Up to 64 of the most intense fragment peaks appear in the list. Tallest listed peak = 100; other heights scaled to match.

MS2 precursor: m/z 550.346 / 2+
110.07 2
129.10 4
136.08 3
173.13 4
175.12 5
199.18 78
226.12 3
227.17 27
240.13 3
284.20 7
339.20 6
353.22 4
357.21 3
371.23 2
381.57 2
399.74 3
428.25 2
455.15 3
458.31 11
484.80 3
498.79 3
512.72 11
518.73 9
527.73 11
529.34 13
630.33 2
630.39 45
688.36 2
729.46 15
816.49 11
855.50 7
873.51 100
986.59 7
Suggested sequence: LLGSVTAGLIR (99%)
PTMs: none; Molecular formula: C49H90N14O14; Bonds covered: 8 of 10; Order not shown by the fragments: G8-I10
Annotated peaks:
110.07 2 n/a
129.10 4 n/a
136.08 3 n/a
173.13 4 n/a
175.12 5 y1
199.18 78 a2
226.12 3 n/a
227.17 27 b2
240.13 3 n/a
284.20 7 b3
339.20 6 n/a
353.22 4 b4-H2O
357.21 3 internal-LGSV
371.23 2 b4
381.57 2 n/a
399.74 3 y8-H2O^2+
428.25 2 y9-H2O^2+
455.15 3 n/a
458.31 11 y4
484.80 3 y10-H2O^2+
498.79 3 n/a
512.72 11 n/a
518.73 9 n/a
527.73 11 n/a
529.34 13 y5
630.33 2 n/a
630.39 45 y6
688.36 2 n/a
729.46 15 y7
816.49 11 y8
855.50 7 y9-H2O
873.51 100 y9
986.59 7 y10

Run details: The sample is from Mycolicibacterium smegmatis. Sample conditions: material: cells; genotype: ApeB-FLAG; treatment: anhydrotetracycline induction; dose: 10 ng/mL anhydrotetracycline; time: stationary phase (24 h); medium: Middlebrook 7H9 with 0.2% glycerol and 0.05% Tween 80; extract: anti-FLAG immunoprecipitation eluate. The proteins were cleaved with trypsin. For these measurements the instrument was Orbitrap Fusion Lumos and fragmentation was done by HCD.